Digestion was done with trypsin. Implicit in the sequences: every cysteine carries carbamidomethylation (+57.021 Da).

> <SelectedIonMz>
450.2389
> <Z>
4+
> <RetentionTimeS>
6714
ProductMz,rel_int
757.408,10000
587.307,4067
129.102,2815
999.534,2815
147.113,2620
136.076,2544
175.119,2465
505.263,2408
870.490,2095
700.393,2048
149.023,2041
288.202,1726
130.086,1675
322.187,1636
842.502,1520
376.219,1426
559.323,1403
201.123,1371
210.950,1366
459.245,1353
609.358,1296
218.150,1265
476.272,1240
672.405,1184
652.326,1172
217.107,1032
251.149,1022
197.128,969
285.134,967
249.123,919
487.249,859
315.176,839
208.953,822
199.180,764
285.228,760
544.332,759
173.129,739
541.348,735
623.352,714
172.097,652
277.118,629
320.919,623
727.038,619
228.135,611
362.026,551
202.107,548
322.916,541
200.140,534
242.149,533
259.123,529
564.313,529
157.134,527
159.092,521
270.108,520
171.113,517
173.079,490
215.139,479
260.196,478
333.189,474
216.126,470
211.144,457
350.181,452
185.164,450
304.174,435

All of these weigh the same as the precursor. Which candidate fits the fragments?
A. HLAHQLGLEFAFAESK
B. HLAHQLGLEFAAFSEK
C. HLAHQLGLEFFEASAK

Final answer: C, HLAHQLGLEFFEASAK.

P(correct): 99%
Ion assignments: 129.102 [y1-H2O], 130.086 [y1-NH3], 147.113 [y1], 171.113 [int. LG], 200.140 [y2-H2O], 201.123 [y2-NH3], 218.150 [y2], 242.149 [int. QL], 249.123 [int. EF-CO], 251.149 [b2], 277.118 [int. EF], 304.174 [b3-H2O], 322.187 [b3], 376.219 [y4], 459.245 [b4], 487.249 [y5-H2O], 505.263 [y5], 587.307 [b5], 652.326 [y6], 700.393 [b6], 757.408 [b7], 842.502 [a8], 870.490 [b8], 999.534 [b9]